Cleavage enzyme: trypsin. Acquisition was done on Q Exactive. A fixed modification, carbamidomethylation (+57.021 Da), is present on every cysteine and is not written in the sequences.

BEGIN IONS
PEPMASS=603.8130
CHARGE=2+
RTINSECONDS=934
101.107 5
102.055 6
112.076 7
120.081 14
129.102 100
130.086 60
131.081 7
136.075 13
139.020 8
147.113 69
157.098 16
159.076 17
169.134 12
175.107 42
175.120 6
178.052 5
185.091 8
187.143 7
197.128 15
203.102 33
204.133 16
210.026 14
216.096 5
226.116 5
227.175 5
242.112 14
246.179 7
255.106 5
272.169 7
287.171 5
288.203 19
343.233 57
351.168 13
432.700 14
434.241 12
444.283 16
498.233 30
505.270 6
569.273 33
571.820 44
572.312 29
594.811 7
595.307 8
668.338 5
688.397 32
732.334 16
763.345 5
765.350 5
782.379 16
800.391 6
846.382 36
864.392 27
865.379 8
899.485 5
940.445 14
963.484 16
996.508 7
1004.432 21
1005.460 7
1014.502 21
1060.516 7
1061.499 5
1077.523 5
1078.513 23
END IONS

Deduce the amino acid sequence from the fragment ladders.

From precursor m/z 603.8130 and charge 2+, the neutral mass comes to 1205.611 Da.

y ions read from the C-terminal end; the starting point is water plus a proton (19.018):
y1 147.113: +128.095 = K
y2 246.179: +99.066 = V
y3 343.233: +97.054 = P
y4 444.283: +101.050 = T
y6 688.397: +244.114 = a gap that may be F + P, or L/I + M (this step gives no order)
y8 963.484: +275.087 = a gap that may be M(+15.99) + Q (this step gives no order)
y9 1078.513: +115.029 = D
Interval from the last y ion to the full peptide (MH+): 128.11 = K

Here is the b series, read from the N-terminus and starting from a proton (1.007):
b ion 763.345: +762.338 = a stretch of undetermined residues
b ion 864.392: +101.047 = T
b ion 1060.516: +196.124 = a gap that may be P + V (this step gives no order)
From the last b ion to the whole peptide (MH+, less water): 128.09 = K

So far the sequence reads KD[gap 275.087][gap 244.114]TPVK, with masses in place of the unread parts.

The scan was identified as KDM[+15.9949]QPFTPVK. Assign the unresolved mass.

M[+15.9949]Q accounts for the 275.087 gap (calc. 275.094).
PF accounts for the 244.114 gap (calc. 244.121).
Calculated mass 1205.611 Da; observed 1205.611 Da.

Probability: 0.99
Annotation:
* 147.113 = y1
* 246.179 = y2
* 343.233 = y3
* 444.283 = y4
* 688.397 = y6
* 963.484 = y8
* 1078.513 = y9
* 763.345 = b6
* 864.392 = b7
* 432.700 = b7 2+
* 1060.516 = b9
* 129.102 = y1-H2O
* 130.086 = y1-NH3
* 287.171 = y5-H2O 2+
* 1061.499 = y9-NH3
* 226.116 = b2-H2O
* 800.391 = b7-CH4SO
* 846.382 = b7-H2O
* 101.107 = a1
* 594.811 = prec-H2O 2+
* 595.307 = prec-NH3 2+
* 120.081 = imm F